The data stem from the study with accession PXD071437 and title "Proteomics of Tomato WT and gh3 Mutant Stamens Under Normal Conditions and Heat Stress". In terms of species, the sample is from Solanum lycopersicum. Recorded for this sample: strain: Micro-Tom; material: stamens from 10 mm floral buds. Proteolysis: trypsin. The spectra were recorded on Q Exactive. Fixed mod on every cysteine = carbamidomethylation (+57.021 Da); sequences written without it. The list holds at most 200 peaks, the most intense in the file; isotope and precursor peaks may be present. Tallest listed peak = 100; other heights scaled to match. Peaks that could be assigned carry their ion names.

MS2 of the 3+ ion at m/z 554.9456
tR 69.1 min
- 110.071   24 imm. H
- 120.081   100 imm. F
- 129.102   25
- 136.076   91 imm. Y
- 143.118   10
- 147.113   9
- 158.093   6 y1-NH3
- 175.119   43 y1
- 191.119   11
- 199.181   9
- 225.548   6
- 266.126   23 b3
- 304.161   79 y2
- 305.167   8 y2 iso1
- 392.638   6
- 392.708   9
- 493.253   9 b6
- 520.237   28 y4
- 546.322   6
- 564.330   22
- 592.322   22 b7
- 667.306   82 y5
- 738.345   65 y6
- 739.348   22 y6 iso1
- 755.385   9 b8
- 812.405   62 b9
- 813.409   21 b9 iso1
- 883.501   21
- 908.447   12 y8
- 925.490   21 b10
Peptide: GAHLGGVYGLAFTDER, high
Modified residues: none
Calculated mass: 1661.8162 Da
Precursor error: -0.7 ppm
Explained intensity: 84%
Bonds covered: 10 of 15
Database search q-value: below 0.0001
From protein: Uncharacterized protein (A0A3Q7FW21)
Species: Solanum lycopersicum
Neutral mass: 1661.815 Da
Residues the ladder does not order: G1-H3, L4-G6, T13-D14